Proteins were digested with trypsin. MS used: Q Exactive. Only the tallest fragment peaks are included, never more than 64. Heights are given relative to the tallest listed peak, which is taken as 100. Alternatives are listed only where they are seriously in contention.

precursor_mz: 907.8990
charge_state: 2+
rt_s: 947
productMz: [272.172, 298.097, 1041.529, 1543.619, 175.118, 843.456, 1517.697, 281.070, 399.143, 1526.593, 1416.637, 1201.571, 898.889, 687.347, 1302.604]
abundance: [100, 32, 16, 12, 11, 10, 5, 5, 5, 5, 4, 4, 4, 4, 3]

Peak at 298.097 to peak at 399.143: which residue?
Gap 101.046: threonine (T), residue mass 101.048.

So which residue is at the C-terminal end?
Arginine, written R.

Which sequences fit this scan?
C(+57.02)HTNTC(+57.02)PTGVATQDPR
Confidence: 99%

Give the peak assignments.
175.118 y1, 272.172 y2, 687.347 y6, 1041.529 y10, 1201.571 y11, 1302.604 y12, 1416.637 y13, 1517.697 y14, 298.097 b2, 399.143 b3, 1543.619 b14, 1526.593 b14-NH3, 898.889 precursor-H2O 2+